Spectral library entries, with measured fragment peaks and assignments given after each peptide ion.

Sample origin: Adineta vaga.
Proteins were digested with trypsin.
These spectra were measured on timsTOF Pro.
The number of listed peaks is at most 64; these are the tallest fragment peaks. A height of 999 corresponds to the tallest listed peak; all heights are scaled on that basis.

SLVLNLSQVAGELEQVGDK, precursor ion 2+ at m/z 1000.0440
(274.181 : 180)
(319.164 : 158) [y3]
(397.214 : 150)
(410.242 : 278)
(413.278 : 128) [b4]
(415.258 : 131)
(418.233 : 261) [y4]
(425.233 : 123)
(509.303 : 122)
(509.809 : 175)
(510.293 : 123) [b5-NH3]
(511.293 : 241)
(527.320 : 423) [b5]
(546.290 : 316) [y5]
(571.311 : 291)
(605.349 : 204)
(612.412 : 193) [a6]
(614.346 : 140)
(623.377 : 299) [b6-NH3]
(634.314 : 164)
(640.408 : 340) [b6]
(641.405 : 421)
(655.380 : 169)
(675.333 : 533) [y6]
(680.357 : 128)
(701.353 : 120)
(710.409 : 147) [b7-NH3]
(711.420 : 156)
(727.434 : 416) [b7]
(780.345 : 148)
(782.854 : 138)
(788.416 : 510) [y7]
(838.480 : 213)
(850.454 : 157) [y16(2+)]
(850.946 : 232)
(855.496 : 261) [b8]
(856.476 : 159)
(891.974 : 163)
(917.459 : 171) [y8]
(934.982 : 116)
(949.484 : 254)
(950.471 : 216)
(954.564 : 430) [b9]
(974.480 : 820) [y9]
(991.035 : 182) [precursor-H2O(2+)]
(991.536 : 534) [precursor-NH3(2+)]
(1003.047 : 172)
(1025.606 : 207) [b10]
(1026.859 : 158)
(1045.516 : 999) [y10]
(1046.546 : 153)
(1099.548 : 186)
(1122.566 : 211)
(1122.905 : 195)
(1124.223 : 163)
(1135.560 : 205)
(1144.586 : 213) [y11]
(1145.592 : 314)
(1160.592 : 224)
(1160.934 : 223)
(1252.655 : 205)
(1272.628 : 195)
(1342.647 : 125) [y13-NH3]
(1360.677 : 212)
Est. probability: 0.99

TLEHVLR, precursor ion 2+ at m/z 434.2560
(210.125 : 58)
(250.082 : 43)
(250.105 : 26)
(262.667 : 41) [y4(2+)]
(263.673 : 32)
(267.109 : 60) [internal-EH]
(288.203 : 278) [y2]
(318.185 : 170) [y5-H2O(2+)]
(333.215 : 26)
(344.182 : 24) [b3]
(362.176 : 26)
(363.137 : 30)
(366.183 : 62)
(367.184 : 74)
(367.200 : 77)
(370.245 : 24) [y3-NH3]
(376.159 : 35)
(381.137 : 29)
(387.274 : 233) [y3]
(388.269 : 47)
(388.285 : 40)
(388.728 : 34)
(392.193 : 35)
(401.293 : 34)
(429.244 : 48)
(438.220 : 38)
(451.266 : 59)
(452.260 : 25)
(454.250 : 24)
(458.213 : 43)
(479.270 : 26)
(479.284 : 42)
(480.275 : 26)
(504.301 : 39)
(505.249 : 28)
(507.301 : 58) [y4-NH3]
(507.320 : 42)
(508.311 : 26)
(509.249 : 27)
(524.334 : 446) [y4]
(534.307 : 30)
(550.264 : 24)
(571.289 : 24)
(573.351 : 38)
(595.374 : 28)
(632.242 : 29)
(635.363 : 144) [y5-H2O]
(636.353 : 164) [y5-NH3]
(637.367 : 35)
(638.362 : 24)
(653.374 : 999) [y5]
(653.397 : 32)
(664.371 : 25)
(665.345 : 25)
(665.398 : 24)
(706.406 : 42)
(739.340 : 24)
(741.383 : 26)
(748.447 : 30) [y6-H2O]
(766.458 : 174) [y6]
(767.474 : 35)
(776.436 : 26)
(805.447 : 28)
(834.484 : 31)
Est. probability: 0.95

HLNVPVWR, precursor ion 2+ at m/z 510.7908
(206.126 : 35)
(209.139 : 26)
(223.153 : 95) [a2]
(246.130 : 21)
(249.152 : 18)
(251.151 : 99) [b2]
(251.170 : 20)
(270.121 : 23)
(283.143 : 22)
(285.185 : 24)
(302.169 : 23)
(306.166 : 19)
(323.182 : 21)
(338.112 : 20)
(344.171 : 49) [y2-NH3]
(347.183 : 103) [b3-H2O]
(361.198 : 77) [y2]
(365.197 : 133) [b3]
(372.190 : 22)
(388.259 : 18)
(396.264 : 23)
(405.041 : 21)
(421.721 : 21)
(436.266 : 73) [a4]
(437.275 : 19)
(446.256 : 21) [b4-H2O]
(460.723 : 26)
(464.263 : 50) [b4]
(480.269 : 21)
(483.326 : 22)
(493.285 : 21)
(497.285 : 21)
(502.288 : 57)
(502.303 : 25)
(502.720 : 22)
(502.752 : 21)
(502.780 : 51)
(523.322 : 54)
(540.293 : 188) [y4-NH3]
(542.326 : 19)
(557.322 : 545) [y4]
(560.323 : 21)
(614.436 : 22)
(615.315 : 29)
(630.626 : 32)
(631.292 : 19)
(639.284 : 23)
(656.385 : 238) [y5]
(660.382 : 27) [b6]
(678.377 : 27)
(718.335 : 21)
(727.418 : 19)
(729.419 : 19)
(753.408 : 28) [y6-NH3]
(754.411 : 28)
(760.380 : 24)
(770.431 : 999) [y6]
(776.346 : 28)
(782.408 : 24)
(847.476 : 24)
(866.495 : 28) [y7-NH3]
(883.515 : 605) [y7]
(894.479 : 26)
(894.499 : 29)
Est. probability: 0.99

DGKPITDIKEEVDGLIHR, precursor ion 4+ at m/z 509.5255
(195.114 : 60)
(283.139 : 62) [b3-H2O]
(295.154 : 80) [y2-NH3]
(298.185 : 64) [y5(2+)]
(301.985 : 56)
(312.178 : 395) [y2]
(317.219 : 68)
(335.191 : 73)
(399.226 : 67) [y10(3+)]
(409.232 : 65)
(425.264 : 999) [y3]
(427.220 : 171) [internal-PITD]
(437.246 : 152)
(460.768 : 68)
(480.292 : 60)
(491.254 : 57)
(500.690 : 58)
(504.279 : 64)
(506.131 : 65)
(511.291 : 154) [b5]
(512.281 : 137)
(538.346 : 150) [y4]
(550.333 : 78)
(559.276 : 79)
(573.317 : 111)
(578.977 : 62)
(578.990 : 153) [y15(3+)]
(579.657 : 62)
(588.307 : 94)
(595.365 : 325) [y5]
(598.332 : 324) [y10(2+)]
(601.283 : 182)
(604.825 : 108)
(621.825 : 57)
(632.325 : 58)
(654.869 : 242) [y11(2+)]
(668.387 : 71)
(682.847 : 58)
(692.369 : 56)
(703.365 : 72) [y12-H2O(2+)]
(707.804 : 56)
(709.346 : 60) [b7-H2O]
(710.392 : 703) [y6]
(712.363 : 105) [b13-NH3(2+)]
(716.352 : 171)
(716.889 : 58)
(727.356 : 402) [b7]
(735.376 : 86)
(740.869 : 58) [b14-NH3(2+)]
(749.373 : 107) [b14(2+)]
(754.899 : 121)
(762.905 : 202) [y13(2+)]
(763.418 : 83)
(769.449 : 58)
(771.386 : 62)
(791.933 : 74)
(809.466 : 107) [y7]
(813.456 : 58)
(840.450 : 151) [b8]
(842.452 : 80)
(938.514 : 153) [y8]
(940.505 : 70)
(1067.543 : 186) [y9]
(1197.591 : 73)
Est. probability: 0.99